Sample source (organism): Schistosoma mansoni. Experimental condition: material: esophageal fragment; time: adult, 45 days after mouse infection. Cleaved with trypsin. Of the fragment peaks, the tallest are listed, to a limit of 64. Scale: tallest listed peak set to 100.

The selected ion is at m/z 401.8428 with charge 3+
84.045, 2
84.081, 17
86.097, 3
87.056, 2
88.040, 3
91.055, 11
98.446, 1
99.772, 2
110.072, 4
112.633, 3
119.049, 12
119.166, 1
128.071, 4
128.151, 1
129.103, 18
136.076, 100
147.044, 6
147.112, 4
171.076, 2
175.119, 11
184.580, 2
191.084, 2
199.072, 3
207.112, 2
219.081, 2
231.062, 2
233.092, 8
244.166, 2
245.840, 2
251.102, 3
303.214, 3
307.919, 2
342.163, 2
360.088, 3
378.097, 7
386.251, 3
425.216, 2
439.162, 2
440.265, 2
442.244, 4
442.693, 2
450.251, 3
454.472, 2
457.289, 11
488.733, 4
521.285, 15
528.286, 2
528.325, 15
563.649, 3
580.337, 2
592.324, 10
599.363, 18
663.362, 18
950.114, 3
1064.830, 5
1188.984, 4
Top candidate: YDDM[+15.9949]AAAM[+15.9949]KR - 99%
Modifications: oxidation on M4 and oxidation on M8
Chemical formula: C48H78N14O18S2
Error: +0.5 ppm
Intensity explained: 63%
Bonds covered: 6 of 9
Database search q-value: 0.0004
Assigned peaks: immonium Y at 136.076, y6 at 663.362, y6-CH4SO at 599.363, immonium K-NH3 at 84.081, y4 at 521.285, y5-CH4SO at 528.325, y4-CH4SO at 457.289, y1 at 175.119, y5 at 592.324, int(DDM[+15.9949]) at 378.097, immonium D at 88.040, y2 at 303.214, a2 at 251.102, y3-CH4SO at 386.251, y3 at 450.251, int(DD) at 231.062, int(M[+15.9949]A) at 219.081, int(M[+15.9949]A-CO) at 191.084